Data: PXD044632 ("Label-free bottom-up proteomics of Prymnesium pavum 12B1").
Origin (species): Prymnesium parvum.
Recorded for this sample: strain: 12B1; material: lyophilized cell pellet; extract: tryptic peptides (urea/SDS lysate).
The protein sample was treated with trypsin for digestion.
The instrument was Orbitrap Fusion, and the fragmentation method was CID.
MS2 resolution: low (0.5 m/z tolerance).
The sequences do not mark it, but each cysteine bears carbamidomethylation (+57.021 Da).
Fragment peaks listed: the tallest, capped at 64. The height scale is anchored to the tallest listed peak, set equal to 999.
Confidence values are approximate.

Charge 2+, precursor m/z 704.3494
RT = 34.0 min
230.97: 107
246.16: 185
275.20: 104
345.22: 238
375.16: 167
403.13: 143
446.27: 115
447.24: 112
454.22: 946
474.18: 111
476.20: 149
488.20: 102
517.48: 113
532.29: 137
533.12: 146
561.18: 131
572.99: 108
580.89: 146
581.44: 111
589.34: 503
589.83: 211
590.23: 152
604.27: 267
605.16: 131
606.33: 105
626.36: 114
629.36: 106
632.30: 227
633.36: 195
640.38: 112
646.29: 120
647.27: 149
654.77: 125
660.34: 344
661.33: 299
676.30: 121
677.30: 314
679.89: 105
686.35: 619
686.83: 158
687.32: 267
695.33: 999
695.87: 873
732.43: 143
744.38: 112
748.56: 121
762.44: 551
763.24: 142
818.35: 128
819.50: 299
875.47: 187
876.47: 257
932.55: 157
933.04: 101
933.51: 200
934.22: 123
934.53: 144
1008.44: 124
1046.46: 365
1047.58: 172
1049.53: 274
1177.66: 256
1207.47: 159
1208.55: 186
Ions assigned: 275.20 y2, 403.13 y3, 532.29 y4, 661.33 y5, 762.44 y6, 875.47 y7, 932.55 y8, 1046.46 y9, 1177.66 y10, 589.34 y10(2+), 476.20 b4, 533.12 b5, 646.29 b6, 876.47 b8, 744.38 y6-18, 629.36 b6-17, 695.33 precursor-18(2+), 763.24 y6 13C, 1047.58 y9 13C
Proposed peptide: VMMNGITEEQKK
Confidence in the match: 99%
Modifications: none
Molecular formula: C58H102N16O20S2
Bond coverage: 9 of 11
Organism: Prymnesium parvum